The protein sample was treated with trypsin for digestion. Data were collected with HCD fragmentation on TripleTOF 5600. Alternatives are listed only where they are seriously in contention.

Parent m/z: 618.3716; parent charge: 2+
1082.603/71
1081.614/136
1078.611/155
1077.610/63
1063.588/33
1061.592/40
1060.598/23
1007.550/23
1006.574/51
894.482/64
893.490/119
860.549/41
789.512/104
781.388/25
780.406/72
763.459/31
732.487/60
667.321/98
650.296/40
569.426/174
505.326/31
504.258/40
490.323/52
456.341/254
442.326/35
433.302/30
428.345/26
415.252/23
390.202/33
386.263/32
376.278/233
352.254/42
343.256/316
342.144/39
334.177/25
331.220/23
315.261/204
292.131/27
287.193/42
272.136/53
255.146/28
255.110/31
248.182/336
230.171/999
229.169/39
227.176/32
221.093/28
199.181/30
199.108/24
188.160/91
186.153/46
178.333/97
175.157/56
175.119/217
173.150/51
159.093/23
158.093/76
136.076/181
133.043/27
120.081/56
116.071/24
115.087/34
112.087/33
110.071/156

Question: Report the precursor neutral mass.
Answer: (m/z − 1.00728) × 2 = 1234.729 Da.

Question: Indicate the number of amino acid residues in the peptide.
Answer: The peptide has 9 residues.

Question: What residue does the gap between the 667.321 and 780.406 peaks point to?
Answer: A residue mass of 113.084, that of leucine or isoleucine (L/I), matches the observed gap of 113.085.

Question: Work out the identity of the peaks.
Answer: {"immonium R-NH3": 112.087, "immonium Y": 136.076, "y1-NH3": 158.093, "y1": 175.119, "intact tag": 230.171, "y2-NH3": 272.136, "internal YGA": 292.131, "a1": 315.261, "internal IYG": 334.177, "b1": 343.256, "a2": 428.345, "b2": 456.341, "y5": 504.258, "b3": 569.426, "y6-NH3": 650.296, "y6": 667.321, "b4": 732.487, "y7": 780.406, "b5": 789.512, "b6": 860.549, "y8": 893.490}

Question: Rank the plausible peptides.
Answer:
#1 (+229.16)-LLIYGASNR (99%)

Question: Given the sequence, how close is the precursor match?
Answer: Theory gives m/z 618.3691; the error is then +4.0 ppm.

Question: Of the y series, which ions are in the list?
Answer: y1, y5, y6, y7 and y8.